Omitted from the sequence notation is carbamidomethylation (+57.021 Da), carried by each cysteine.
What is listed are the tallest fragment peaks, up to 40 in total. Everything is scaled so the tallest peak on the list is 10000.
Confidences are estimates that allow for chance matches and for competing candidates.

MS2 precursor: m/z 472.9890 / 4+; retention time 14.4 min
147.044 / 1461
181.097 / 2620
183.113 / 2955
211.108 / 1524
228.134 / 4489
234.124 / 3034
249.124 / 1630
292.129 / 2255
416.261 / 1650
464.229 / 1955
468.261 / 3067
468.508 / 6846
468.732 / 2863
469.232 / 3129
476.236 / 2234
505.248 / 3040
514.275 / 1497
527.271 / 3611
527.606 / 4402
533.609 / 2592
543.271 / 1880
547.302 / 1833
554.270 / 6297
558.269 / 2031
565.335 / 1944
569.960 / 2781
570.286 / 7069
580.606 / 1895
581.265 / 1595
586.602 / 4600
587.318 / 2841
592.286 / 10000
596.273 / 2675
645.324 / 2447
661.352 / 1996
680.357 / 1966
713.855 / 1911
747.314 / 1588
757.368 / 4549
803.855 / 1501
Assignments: 514.275 [y4], 661.352 [y10++], 292.129 [b2 +YQ], 249.124 [y4-NH3++], 558.269 [b9-H2O++], 468.732 [prec-NH3++++]
Rank 1: YQEFTDHLVK(gg)THTR
Conf.: 35%
Alternatives: other - 65%

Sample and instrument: Sample from Homo sapiens. Cell lysis in urea, trypsin or Lys-C digestion (S-Trap), optional Ke-GG antibody enrichment of ubiquitin remnant peptides or high-pH StageTip fractionation; nanoLC C18 120 min gradient on Orbitrap Fusion Lumos, DDA with 500K MS1 for NeuCode quantification. Sample conditions: treatment: vehicle (DMSO). Digestion protease: trypsin. The instrument in this experiment was Orbitrap Fusion Lumos; ions were fragmented by HCD.